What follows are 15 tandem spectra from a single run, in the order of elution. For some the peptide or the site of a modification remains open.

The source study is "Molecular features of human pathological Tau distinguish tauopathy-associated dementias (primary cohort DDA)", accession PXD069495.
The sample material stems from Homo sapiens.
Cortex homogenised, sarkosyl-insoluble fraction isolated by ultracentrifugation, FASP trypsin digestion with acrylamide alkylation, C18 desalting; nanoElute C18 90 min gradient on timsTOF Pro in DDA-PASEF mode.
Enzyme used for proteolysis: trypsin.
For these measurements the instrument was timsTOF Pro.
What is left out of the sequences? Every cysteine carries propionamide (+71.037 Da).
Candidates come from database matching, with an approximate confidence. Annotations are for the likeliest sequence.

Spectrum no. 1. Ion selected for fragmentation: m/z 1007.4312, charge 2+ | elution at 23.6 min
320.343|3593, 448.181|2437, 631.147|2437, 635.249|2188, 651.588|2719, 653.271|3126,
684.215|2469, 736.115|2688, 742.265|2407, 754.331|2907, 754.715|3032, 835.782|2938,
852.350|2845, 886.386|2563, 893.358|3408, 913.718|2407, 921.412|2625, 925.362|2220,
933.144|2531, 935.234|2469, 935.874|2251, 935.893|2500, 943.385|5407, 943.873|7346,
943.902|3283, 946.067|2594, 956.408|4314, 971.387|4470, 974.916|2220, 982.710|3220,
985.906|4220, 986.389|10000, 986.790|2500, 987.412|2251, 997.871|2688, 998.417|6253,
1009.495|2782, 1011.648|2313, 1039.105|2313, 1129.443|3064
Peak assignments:
925.36 b7-NH3
998.42 precursor-H2O 2+
First choice: CRDDSFFGETSHNYHK (prob. 60%) or other (prob. 40%)

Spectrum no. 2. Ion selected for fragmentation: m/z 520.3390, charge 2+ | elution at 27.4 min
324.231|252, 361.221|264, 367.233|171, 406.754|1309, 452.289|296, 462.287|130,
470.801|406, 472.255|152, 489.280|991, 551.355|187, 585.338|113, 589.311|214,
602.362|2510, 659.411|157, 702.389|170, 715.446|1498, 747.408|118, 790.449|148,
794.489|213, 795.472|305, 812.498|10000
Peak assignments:
324.23 int PLL
361.22 y3
406.75 y7 2+
452.29 int PLLQ
462.29 y8-NH3 2+
470.80 y8 2+
472.26 y4-NH3
489.28 y4
551.36 int PLLQV
585.34 y5-NH3
602.36 y5
715.45 y6
794.49 y7-H2O
795.47 y7-NH3
812.50 y7
First choice: VKPLLQVSR (prob. 98%)

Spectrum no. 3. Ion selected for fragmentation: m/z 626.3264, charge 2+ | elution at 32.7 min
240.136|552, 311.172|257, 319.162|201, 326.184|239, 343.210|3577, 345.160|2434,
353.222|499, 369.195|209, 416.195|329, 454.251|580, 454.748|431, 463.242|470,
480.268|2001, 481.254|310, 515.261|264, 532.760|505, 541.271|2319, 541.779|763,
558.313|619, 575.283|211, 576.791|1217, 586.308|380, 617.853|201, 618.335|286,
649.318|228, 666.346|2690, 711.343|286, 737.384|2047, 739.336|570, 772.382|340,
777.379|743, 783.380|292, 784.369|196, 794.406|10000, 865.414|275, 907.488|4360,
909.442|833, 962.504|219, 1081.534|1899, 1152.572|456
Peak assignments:
326.18 y3-NH3
343.21 y3
345.16 b3
369.20 y6 2+
416.20 int ACIG
454.25 y8 2+
463.24 y4-NH3
480.27 y4
515.26 b5
532.76 y9-NH3 2+
541.27 y9 2+
576.79 y10 2+
586.31 b6
649.32 y5-NH3
666.35 y5
737.38 y6
772.38 b7
777.38 y7-NH3
794.41 y7
907.49 y8
909.44 b8
1081.53 y9
1152.57 y10
First choice: VACIGAWHPAR (prob. 99%)

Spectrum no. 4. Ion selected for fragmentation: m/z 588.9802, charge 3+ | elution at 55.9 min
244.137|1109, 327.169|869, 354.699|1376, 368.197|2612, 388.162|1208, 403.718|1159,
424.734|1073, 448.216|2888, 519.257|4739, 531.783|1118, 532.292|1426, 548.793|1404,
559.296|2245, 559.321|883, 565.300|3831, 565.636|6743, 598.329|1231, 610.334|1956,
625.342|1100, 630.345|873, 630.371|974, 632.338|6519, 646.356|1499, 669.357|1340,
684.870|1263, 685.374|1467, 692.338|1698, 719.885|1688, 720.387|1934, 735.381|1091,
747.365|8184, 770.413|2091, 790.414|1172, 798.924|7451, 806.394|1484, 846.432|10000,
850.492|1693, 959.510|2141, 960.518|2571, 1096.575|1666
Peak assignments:
327.17 b4
403.72 b9 2+
448.22 y4
519.26 y5
548.79 y10 2+
565.30 y17 3+
565.64 y17 3+ isotope
632.34 y6
669.36 b8
719.89 y14 2+
720.39 y14 2+ isotope
747.37 y7
770.41 y15 2+
790.41 y16-NH3 2+
798.92 y16 2+
846.43 y8
959.51 y9
960.52 y9 isotope
1096.58 y10
First choice: APGTAGTLHLVDLAGSER (prob. 99%)

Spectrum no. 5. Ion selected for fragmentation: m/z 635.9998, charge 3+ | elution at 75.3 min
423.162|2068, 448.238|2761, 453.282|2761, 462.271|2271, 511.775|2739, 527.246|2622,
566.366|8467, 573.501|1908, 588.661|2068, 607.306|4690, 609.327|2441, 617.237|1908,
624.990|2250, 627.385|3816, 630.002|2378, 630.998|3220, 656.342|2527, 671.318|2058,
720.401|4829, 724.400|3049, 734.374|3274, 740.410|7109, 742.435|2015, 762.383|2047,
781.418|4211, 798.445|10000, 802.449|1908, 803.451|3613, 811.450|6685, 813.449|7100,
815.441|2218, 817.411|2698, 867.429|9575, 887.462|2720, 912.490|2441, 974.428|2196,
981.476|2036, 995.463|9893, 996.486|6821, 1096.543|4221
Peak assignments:
627.39 y6
630.00 precursor-H2O 3+
724.40 y7-NH3
781.42 y8-NH3
798.45 y8
995.46 b8
First choice: GYIHYVFDLGNGPNVIK (prob. 60%) or other (prob. 40%)
Probable co-eluting peptide: AGKPVICATQM[Oxidation]LESMIK, charge 3, m/z 636.33; its peaks: b5 453.28, b6 566.37, y6 720.40, b7 740.41, b8 811.45, y7 867.43, y9 1096.54

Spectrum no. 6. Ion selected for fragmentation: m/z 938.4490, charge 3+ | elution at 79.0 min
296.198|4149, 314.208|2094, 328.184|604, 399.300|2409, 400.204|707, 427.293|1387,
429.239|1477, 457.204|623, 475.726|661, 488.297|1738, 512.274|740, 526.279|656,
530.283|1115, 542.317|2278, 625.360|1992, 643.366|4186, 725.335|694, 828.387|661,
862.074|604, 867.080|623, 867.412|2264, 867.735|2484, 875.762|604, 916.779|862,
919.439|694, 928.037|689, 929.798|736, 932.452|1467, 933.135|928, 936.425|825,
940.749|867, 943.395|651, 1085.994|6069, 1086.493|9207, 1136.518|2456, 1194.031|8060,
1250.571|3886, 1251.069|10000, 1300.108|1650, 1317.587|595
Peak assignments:
296.20 b3-H2O
314.21 b3
328.18 int VID
427.29 b4
542.32 b5
625.36 b6-H2O
643.37 b6
867.08 y22 3+
919.44 b17 2+
932.45 precursor-H2O 3+
1085.99 y18 2+
1086.49 y18 2+ isotope
1136.52 y19 2+
1194.03 y20 2+
1250.57 y21 2+
1251.07 y21 2+ isotope
1300.11 y22 2+
First choice: LTVIDTPGFGDHINNENCWQPIMK (prob. 90%)

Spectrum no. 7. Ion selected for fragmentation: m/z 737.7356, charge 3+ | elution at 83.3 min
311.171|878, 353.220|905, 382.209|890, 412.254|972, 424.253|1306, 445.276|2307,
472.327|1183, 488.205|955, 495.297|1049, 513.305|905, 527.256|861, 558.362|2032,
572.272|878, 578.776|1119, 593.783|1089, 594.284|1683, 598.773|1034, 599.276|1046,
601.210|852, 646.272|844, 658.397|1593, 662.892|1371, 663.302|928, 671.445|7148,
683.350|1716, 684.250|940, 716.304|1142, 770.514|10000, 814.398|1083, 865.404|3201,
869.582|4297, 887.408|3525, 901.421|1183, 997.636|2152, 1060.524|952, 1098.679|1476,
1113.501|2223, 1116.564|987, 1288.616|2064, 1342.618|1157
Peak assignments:
382.21 b5-H2O
412.25 int LINA
445.28 y4
495.30 b6-H2O
513.31 b6
558.36 y5
662.89 y12 2+
671.45 y6
770.51 y7
869.58 y8
887.41 b10
997.64 y9
1098.68 y10
1113.50 b12
1342.62 b14
First choice: LGAASLGSDDPETQVVLINAIK (prob. 90%)

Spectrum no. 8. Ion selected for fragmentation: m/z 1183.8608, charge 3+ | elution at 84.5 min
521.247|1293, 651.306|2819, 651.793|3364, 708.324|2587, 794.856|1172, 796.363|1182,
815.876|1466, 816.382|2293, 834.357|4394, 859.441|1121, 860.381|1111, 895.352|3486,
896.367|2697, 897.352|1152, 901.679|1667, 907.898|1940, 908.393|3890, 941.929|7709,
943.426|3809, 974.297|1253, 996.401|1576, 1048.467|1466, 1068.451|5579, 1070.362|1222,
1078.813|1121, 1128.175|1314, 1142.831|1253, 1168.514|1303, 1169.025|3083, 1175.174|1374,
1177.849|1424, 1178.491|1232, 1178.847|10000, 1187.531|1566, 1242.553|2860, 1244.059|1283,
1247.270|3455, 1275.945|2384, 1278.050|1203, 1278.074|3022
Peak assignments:
521.25 y4
794.86 b14 2+
834.36 y16 2+
895.35 y8
907.90 y17 2+
908.39 y17 2+ isotope
941.93 b16 2+
996.40 y9
1068.45 y19 2+
1168.51 b21 2+
1169.03 b21 2+ isotope
1177.85 precursor-H2O 3+
First choice: QTFTGHESDINAICFFPNGNAFATGSDDATCR (prob. 90%)

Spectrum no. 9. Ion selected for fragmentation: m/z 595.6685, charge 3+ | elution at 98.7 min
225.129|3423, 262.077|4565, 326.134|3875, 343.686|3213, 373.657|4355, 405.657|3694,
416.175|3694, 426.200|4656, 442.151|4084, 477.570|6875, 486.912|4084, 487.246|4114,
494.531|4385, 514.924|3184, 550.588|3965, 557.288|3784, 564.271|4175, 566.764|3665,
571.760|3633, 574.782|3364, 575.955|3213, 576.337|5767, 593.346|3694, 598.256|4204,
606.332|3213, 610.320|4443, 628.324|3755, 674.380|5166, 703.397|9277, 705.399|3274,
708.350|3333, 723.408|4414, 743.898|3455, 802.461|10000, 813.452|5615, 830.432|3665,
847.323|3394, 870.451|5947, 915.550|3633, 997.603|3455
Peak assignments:
343.69 y6-NH3 2+
426.20 b4-H2O
610.32 b6-H2O
628.32 b6
703.40 y6
723.41 b7-H2O
802.46 y7
870.45 b8
915.55 y8
First choice: EKGEALLELVQDVTLK (prob. 90%)

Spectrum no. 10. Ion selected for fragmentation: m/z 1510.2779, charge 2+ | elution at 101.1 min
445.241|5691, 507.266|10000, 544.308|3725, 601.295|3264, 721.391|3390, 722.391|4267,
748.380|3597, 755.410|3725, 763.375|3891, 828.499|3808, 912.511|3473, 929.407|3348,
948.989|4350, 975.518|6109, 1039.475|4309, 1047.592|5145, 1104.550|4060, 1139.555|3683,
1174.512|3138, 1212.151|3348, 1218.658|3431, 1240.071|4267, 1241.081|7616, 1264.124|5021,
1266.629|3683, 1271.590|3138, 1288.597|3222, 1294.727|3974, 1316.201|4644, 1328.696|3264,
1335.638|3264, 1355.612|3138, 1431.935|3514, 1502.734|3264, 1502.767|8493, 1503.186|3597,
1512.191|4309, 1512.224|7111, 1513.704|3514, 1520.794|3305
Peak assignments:
721.39 y6
763.38 b6
975.52 b8
1047.59 y10
1104.55 b9
1328.70 b11-NH3
1502.73 b12-NH3
First choice: LM[Oxidation]EPIYLVEIQCPEQVVGGIYGVLNR (prob. 60%) or other (prob. 40%)

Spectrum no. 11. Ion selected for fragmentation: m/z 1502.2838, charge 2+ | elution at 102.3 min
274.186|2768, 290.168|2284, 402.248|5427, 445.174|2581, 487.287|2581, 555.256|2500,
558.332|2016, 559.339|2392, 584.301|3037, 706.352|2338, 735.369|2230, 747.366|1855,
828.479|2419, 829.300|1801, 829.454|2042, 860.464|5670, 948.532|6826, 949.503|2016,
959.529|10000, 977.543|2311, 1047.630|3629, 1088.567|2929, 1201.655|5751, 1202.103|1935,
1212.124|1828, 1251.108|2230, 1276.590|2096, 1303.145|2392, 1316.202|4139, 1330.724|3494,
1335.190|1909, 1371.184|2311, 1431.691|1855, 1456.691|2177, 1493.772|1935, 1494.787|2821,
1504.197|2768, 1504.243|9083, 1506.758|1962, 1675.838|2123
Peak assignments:
402.25 y3
558.33 y5
584.30 b5
747.37 b6
860.46 b7
948.53 y9
949.50 y17-H2O 2+
959.53 b8
1088.57 b9
1201.66 b10
1202.10 y21-NH3 2+
1493.77 precursor-NH3 2+
First choice: LMEPIYLVEIQCPEQVVGGIYGVLNR (prob. 90%)

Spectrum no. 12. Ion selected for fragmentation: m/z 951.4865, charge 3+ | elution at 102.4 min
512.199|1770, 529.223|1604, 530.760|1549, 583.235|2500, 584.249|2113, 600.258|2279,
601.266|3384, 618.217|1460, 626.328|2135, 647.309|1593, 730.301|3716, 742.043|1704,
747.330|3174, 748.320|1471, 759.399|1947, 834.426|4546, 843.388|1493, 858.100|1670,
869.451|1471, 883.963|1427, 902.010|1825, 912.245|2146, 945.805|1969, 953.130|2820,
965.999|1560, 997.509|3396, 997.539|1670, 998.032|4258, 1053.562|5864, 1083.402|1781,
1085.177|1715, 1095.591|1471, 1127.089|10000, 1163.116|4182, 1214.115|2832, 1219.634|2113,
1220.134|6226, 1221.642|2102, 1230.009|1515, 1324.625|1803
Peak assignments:
512.20 b5-NH3
529.22 b5
583.24 b6-NH3
600.26 b6
626.33 y10 2+
730.30 b7-NH3
747.33 b7
843.39 b8-NH3
945.81 precursor-NH3 3+
1053.56 y17 2+
1127.09 y18 2+
1219.63 y20 2+
First choice: GDLENAFLNLVQCIQNKPLYFADR (prob. 60%) or other (prob. 40%)

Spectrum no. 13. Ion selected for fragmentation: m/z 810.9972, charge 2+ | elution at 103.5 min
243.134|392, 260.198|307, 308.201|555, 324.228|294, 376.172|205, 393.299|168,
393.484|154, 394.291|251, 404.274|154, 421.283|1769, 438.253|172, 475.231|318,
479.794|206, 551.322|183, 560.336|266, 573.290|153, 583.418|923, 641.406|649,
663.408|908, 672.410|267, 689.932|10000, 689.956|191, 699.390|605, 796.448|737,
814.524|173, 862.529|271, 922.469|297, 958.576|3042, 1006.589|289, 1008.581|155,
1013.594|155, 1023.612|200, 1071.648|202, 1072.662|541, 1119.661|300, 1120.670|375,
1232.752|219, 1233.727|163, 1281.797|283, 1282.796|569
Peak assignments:
243.13 b2
260.20 y2
324.23 int PLI
376.17 int PFM
421.28 int PPLI
479.79 y8 2+
583.42 y5
641.41 y11 2+
663.41 b6
689.93 y12 2+
699.39 int PLIPFM
958.58 y8
1071.65 y9
1281.80 y11
First choice: LEPPLIPFMPLLIK (prob. 90%)

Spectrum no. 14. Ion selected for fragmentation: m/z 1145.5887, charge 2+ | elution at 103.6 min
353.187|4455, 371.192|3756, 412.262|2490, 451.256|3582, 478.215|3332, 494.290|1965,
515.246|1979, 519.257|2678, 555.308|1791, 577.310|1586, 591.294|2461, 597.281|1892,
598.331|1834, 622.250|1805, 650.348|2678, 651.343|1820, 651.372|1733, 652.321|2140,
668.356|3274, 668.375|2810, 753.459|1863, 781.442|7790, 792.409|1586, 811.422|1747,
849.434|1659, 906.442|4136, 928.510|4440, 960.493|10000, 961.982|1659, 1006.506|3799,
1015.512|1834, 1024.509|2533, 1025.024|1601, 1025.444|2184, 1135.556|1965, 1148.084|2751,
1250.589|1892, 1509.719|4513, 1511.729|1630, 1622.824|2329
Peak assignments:
353.19 b3-H2O
371.19 b3
478.22 y3
591.29 y4
650.35 b6-H2O
651.34 b6-NH3
668.36 b6
781.44 b7
906.44 y7
928.51 b8
960.49 y16 2+
1015.51 y17-H2O 2+
1024.51 y17 2+
1509.72 y12
1622.82 y13
First choice: ELQPSIIFIDEVDSLLCER (prob. 90%)

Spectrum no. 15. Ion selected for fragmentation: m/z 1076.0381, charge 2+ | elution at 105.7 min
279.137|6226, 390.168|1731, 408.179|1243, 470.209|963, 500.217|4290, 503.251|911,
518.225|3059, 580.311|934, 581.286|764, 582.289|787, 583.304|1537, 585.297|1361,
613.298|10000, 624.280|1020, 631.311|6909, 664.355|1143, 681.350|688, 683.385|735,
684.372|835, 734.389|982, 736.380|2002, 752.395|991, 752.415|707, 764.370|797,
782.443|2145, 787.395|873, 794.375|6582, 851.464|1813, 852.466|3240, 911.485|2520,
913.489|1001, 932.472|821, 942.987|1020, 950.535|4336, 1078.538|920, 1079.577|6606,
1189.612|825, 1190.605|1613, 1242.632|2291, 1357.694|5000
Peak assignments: no ion series assigned
First choice: no peptide assigned